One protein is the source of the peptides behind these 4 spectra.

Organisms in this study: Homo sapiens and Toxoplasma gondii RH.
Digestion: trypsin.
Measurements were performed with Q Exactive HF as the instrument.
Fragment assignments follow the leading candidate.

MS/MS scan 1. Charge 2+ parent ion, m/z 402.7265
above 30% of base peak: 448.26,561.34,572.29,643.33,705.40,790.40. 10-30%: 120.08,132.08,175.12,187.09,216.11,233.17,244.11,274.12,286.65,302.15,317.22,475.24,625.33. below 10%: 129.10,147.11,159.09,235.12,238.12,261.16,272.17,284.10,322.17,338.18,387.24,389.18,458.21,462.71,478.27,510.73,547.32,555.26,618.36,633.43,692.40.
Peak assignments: y1-H2O (129.10); y1 (147.11); imm(W) (159.09); a2 (216.11); b2 (244.11); int. LMG (302.15); y3 (317.22); y4 (448.26); y5 (561.34)
First choice: GWLMGLK, very strong

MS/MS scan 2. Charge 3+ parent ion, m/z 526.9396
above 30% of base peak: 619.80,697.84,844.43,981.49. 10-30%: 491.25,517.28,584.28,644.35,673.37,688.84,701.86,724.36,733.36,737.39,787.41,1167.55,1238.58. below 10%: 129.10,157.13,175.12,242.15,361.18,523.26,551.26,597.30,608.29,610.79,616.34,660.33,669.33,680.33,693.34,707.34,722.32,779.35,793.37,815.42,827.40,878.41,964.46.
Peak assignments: a2 (157.13); y1 (175.12); b3 (242.15); y3 (361.18); y10²⁺ (491.25); y5 (517.28); b12-NH3²⁺ (523.26); y12²⁺ (584.28); y13-H2O²⁺ (610.79); y6 (616.34); y13²⁺ (619.80); y14-H2O²⁺ (660.33); y14²⁺ (669.33); y7 (673.37); y15-H2O²⁺ (688.84); y15²⁺ (697.84); y16-H2O²⁺ (724.36); y16²⁺ (733.36); y8 (787.41); y9-NH3 (827.40); y9 (844.43); y10-NH3 (964.46); y10 (981.49); y12 (1167.55); y13 (1238.58)
First choice: LAGVAGEHGNGVGVGER, very strong

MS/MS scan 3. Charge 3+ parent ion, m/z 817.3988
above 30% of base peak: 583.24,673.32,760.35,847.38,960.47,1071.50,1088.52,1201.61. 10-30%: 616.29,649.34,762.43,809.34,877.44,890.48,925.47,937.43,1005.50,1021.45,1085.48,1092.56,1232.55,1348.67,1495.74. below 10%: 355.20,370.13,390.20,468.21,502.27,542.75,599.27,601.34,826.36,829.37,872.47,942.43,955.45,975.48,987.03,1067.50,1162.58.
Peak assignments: int. PEK (355.20); b3-NH3 (370.13); y3 (390.20); b4-H2O (468.21); int. PEKF (502.27); b9-H2O²⁺ (542.75); b5-H2O (583.24); y5-NH3 (599.27); y5 (616.29); int. PEKFF (649.34); y6 (673.32); y7 (760.35); b7-H2O (809.34); y8-H2O (829.37); y8 (847.38); y16²⁺ (925.47); b8-H2O (937.43); y9 (960.47); y10-NH3 (1071.50); b9-NH3 (1085.48); y10 (1088.52); y11 (1201.61); b10-NH3 (1232.55); y12 (1348.67); y13 (1495.74)
First choice: QEEVDPEKFFLQLSSGPENEK, very strong

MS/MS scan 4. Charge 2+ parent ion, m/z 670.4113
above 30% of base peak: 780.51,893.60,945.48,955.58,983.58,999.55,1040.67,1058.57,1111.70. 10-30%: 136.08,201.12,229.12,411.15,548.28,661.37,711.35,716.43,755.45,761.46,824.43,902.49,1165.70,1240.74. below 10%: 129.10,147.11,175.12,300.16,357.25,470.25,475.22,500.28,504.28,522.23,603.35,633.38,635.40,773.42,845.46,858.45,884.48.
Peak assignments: y1-H2O (129.10); y1 (147.11); a2 (201.12); b2 (229.12); b3 (300.16); y3 (357.25); b7 (773.42); y7 (780.51); y8 (893.60); y10 (1111.70); y11 (1240.74)
First choice: VEAFLGRPLPLK, very strong

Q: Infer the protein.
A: WD domain, G-beta repeat-containing protein (BN1205_095510, A0A125YVF2, Toxoplasma gondii).